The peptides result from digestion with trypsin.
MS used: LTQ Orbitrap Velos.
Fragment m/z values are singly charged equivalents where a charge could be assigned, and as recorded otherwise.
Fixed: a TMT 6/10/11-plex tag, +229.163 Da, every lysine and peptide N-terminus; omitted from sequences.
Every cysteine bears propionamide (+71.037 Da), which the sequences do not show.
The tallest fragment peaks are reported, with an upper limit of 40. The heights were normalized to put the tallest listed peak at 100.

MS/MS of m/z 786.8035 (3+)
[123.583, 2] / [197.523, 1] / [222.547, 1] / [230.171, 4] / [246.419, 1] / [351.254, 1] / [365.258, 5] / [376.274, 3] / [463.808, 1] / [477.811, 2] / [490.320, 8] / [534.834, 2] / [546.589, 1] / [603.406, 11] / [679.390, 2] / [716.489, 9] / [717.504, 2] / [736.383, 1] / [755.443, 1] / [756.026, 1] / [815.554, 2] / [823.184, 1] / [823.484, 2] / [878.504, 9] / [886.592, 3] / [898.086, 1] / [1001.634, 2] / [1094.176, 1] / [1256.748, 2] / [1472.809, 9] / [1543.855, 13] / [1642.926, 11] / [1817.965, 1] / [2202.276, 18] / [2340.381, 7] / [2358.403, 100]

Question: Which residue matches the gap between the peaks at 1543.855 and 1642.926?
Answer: The residue mass of valine (V) is 99.068, which matches the gap of 99.071.

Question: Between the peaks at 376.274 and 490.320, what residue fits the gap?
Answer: Gap 114.046: asparagine (N), residue mass 114.043.

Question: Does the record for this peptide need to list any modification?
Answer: No modification to report.

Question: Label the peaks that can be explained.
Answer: cleaved tag at 230.171, b3(2+) at 365.258, y1 at 376.274, b6(2+) at 477.811, y2 at 490.320, b7(2+) at 534.834, y3 at 603.406, b10(2+) at 679.390, y4 at 716.489, y5 at 815.554, b14(2+) at 878.504, y6 at 886.592, y7 at 1001.634, b9 at 1256.748, b11 at 1472.809, b12 at 1543.855, b13 at 1642.926, precursor at 2358.403

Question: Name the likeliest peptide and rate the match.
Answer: AAKPGANSTTDAVLLNK
P(correct): 0.99
Alternative assignments: none in contention

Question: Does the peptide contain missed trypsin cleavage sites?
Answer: None were missed.

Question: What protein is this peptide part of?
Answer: Inositol 1,4,5-trisphosphate-gated calcium channel ITPR1 (Itpr1, P11881), residues 75 to 91.